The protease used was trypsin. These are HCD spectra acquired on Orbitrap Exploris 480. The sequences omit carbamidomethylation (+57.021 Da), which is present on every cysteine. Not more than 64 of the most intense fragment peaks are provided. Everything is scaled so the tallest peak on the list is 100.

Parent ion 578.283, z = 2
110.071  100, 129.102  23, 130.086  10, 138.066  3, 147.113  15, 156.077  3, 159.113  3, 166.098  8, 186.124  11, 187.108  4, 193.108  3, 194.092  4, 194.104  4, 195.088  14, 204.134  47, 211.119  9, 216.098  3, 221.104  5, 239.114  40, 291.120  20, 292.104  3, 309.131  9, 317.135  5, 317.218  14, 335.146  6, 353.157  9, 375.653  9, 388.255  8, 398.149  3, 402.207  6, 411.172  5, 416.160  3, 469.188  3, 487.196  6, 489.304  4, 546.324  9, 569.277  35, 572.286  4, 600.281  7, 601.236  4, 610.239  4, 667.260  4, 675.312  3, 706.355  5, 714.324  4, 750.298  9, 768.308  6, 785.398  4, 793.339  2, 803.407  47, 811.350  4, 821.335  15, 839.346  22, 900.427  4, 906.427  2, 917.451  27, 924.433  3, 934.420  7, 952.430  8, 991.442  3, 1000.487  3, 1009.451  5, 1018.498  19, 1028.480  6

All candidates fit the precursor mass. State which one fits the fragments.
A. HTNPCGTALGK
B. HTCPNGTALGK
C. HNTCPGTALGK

A
How many b and y ions match? 19 for A, 15 for B and 16 for C.

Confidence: 0.99
Fragment assignments:
110.07,H immonium
129.10,y1-H2O
130.09,y1-NH3
147.11,y1
186.12,y2-H2O
187.11,y2-NH3
204.13,y2
211.12,a2
216.10,internal TN
221.10,b2-H2O
239.11,b2
317.22,y3
335.15,b3-H2O
353.16,b3
375.65,b7-H2O^2
388.26,y4
402.21,y8^2
411.17,b8-H2O^2
416.16,internal PCGT
487.20,internal PCGTA
489.30,y5
546.32,y6
569.28,p-H2O^2
600.28,internal PCGTAL
610.24,b5
667.26,b6
706.36,y7
750.30,b7-H2O
768.31,b7
785.40,y8-H2O
803.41,y8
811.35,a8
821.34,b8-H2O
839.35,b8
900.43,y9-NH3
917.45,y9
924.43,a9
934.42,b9-H2O
952.43,b9
991.44,b10-H2O
1000.49,y10-H2O
1009.45,b10
1018.50,y10